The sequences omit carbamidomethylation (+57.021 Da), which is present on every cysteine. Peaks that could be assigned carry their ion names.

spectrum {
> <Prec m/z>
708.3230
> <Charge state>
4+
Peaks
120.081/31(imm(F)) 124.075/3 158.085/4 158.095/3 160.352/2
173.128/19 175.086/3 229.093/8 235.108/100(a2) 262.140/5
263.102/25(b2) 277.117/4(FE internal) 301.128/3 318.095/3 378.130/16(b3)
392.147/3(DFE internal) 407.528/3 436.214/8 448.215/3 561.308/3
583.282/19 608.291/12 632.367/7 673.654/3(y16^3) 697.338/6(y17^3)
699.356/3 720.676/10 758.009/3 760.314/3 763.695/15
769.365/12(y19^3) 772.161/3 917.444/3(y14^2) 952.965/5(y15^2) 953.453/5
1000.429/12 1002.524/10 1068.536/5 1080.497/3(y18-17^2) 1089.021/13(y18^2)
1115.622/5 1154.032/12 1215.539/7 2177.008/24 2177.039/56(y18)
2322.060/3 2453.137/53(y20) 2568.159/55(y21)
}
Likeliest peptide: DFDFESANAQFNKEEIDREFHNK, probability 0.90
Mods: none | Calculated mass: 2829.2631 Da | Error: -0.1 ppm | Matched intensity: 63% | Cleavages seen: 8 of 22 | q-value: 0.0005 | Source protein: Protein LSM14 homolog A (LSM14A, Q8ND56) | Measured neutral mass: 2829.263 Da | Stretches of unproven order: D1-F2, Q10-K23

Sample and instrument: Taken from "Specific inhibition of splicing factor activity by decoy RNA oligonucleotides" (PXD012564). The sample material stems from Homo sapiens. Experimental condition: strain: HEK293; material: nuclear extract; extract: biotinylated RNA oligonucleotide pull-down. Proteolysis was carried out with trypsin. The data come from Q Exactive. Note that fragments of known charge are reported as if singly charged.